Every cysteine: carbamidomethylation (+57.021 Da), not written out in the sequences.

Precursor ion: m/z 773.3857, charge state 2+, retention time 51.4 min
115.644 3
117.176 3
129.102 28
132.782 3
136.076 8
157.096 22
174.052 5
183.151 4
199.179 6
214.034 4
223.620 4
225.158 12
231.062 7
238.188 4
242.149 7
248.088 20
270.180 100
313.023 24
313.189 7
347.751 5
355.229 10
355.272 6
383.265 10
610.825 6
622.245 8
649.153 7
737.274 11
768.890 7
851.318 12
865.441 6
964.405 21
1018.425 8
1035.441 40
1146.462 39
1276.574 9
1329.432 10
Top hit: GVLLQALNDKDMND (0.90)
Calculated mass: 1544.7505 Da; Precursor mass error: +4.1 ppm; Protein: Kinesin-like protein KIF1B (KIF1B, O60333); Protein positions: 1776-1789; Observed mass: 1544.757 Da; Order not shown by the fragments: G1-V2, K10-M12, N13-D14
Labelled peaks: {"129.102": "a2", "157.096": "b2", "231.062": "y2-NH3", "242.149": "LQ internal", "248.088": "y2", "270.180": "b3", "313.189": "LQA internal", "355.272": "a4", "383.265": "b4", "622.245": "y5", "737.274": "y6", "851.318": "y7", "964.405": "y8", "1018.425": "y9-NH3", "1035.441": "y9", "1146.462": "y10-NH3", "1276.574": "y11"}

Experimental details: Organism of origin: Homo sapiens. The fragments were produced by HCD.